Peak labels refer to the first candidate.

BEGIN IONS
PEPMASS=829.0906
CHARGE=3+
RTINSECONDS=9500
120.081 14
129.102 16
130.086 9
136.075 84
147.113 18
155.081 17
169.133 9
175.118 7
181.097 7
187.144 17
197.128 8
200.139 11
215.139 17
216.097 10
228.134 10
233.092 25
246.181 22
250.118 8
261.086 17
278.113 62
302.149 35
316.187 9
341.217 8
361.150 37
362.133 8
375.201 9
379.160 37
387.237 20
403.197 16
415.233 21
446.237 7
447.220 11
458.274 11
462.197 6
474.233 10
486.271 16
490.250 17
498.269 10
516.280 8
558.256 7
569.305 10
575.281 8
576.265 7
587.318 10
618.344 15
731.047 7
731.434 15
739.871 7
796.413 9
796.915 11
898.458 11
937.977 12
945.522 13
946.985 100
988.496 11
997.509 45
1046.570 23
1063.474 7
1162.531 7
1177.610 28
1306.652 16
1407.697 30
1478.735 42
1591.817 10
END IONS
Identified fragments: y_17²⁺ at 946.985; immonium Y at 136.075; b_2 at 278.113; y_18²⁺ at 997.509; y_13 at 1478.735; b_3-H2O at 361.150; b_3 at 379.160; PGF internal at 302.149; y_12 at 1407.697; y_10 at 1177.610; y_9 at 1046.570; y_2 at 246.181; PGFI internal at 415.233; y_1 at 147.113; TI internal at 215.139; PG internal at 155.081; y_4 at 490.250; TI-CO internal at 187.144; b_2-NH3 at 261.086; PGFIA internal at 486.271; y_1-H2O at 129.102; TPGF internal at 403.197; y_11 at 1306.652; y_6 at 731.434; y_5 at 618.344; immonium F at 120.081; y_8 at 945.522; y_17-H2O²⁺ at 937.977; y_14²⁺ isotope at 796.915; y_18-H2O²⁺ at 988.496; y_16²⁺ at 898.458; PGFIAT internal at 587.318; y_14 at 1591.817; NT internal at 216.097; b_4-H2O at 474.233; y_14²⁺ at 796.413; y_1-NH3 at 130.086; TIT internal at 316.187; TI-H2O internal at 197.128; b_3-NH3 at 362.133; a_2 at 250.118; b_5-H2O at 575.281; b_5-NH3 at 576.265; y_13²⁺ at 739.871
Best hit: YNTITPGFIATEMTDVLKDEVK
Probability correct: 0.99
Formula: C111H177N25O37S; Calculated monoisotopic mass: 2484.2458 Da; Mass error: +1.7 ppm; Share of listed intensity explained: 83%; Cleavages seen: 17 of 21; Precursor neutral mass: 2484.250 Da

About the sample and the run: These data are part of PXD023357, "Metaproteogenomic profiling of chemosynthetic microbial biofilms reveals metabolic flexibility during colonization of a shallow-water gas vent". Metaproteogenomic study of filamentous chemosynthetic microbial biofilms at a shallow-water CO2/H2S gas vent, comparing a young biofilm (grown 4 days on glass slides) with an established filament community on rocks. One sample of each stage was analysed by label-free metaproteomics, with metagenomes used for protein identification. Sample conditions: organism: microbial mat metagenome (Epsilon- and Gammaproteobacteria); material: filamentous microbial biofilm; setting: shallow-water marine gas vent, about 3 m depth; extract: total protein, Laemmli buffer and urea, in-gel trypsin digest; method: label-free nanoLC-MS/MS, C18, Q Exactive HF, data-dependent acquisition. Proteolysis: trypsin.